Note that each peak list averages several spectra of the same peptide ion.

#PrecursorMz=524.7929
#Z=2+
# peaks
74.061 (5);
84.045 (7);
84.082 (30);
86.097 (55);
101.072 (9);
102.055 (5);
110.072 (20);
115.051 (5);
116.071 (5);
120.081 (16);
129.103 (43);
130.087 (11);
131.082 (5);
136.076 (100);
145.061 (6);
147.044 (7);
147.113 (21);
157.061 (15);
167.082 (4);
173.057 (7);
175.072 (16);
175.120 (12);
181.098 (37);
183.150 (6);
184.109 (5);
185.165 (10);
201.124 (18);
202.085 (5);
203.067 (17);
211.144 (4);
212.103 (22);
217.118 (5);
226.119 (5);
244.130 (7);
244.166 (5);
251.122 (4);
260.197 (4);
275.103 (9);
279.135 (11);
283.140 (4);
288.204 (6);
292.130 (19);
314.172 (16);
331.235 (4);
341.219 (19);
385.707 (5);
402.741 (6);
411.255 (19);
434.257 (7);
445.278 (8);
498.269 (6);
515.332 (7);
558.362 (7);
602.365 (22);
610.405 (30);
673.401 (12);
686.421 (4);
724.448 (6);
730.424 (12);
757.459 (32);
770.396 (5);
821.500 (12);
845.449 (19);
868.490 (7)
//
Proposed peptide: YQAQINALK (confident, 99%)
Modifications: none | Formula: C47H77N13O14 | Calculated monoisotopic mass: 1047.5713 Da | Share of listed intensity explained: 42%
Fragment annotation: 84.05 is imm(Q-NH3), 84.08 is imm(K-NH3), 86.10 is imm(L/I), 101.07 is imm(Q), 129.10 is y1-H2O, 130.09 is y1-NH3, 136.08 is imm(Y), 147.11 is y1, 260.20 is y2, 275.10 is b2-NH3, 292.13 is b2, 331.24 is y3, 445.28 is y4, 558.36 is y5, 686.42 is y6, 757.46 is y7, 868.49 is y8-NH3

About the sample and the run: Species sampled: Escherichia coli. The data were collected using HCD fragmentation.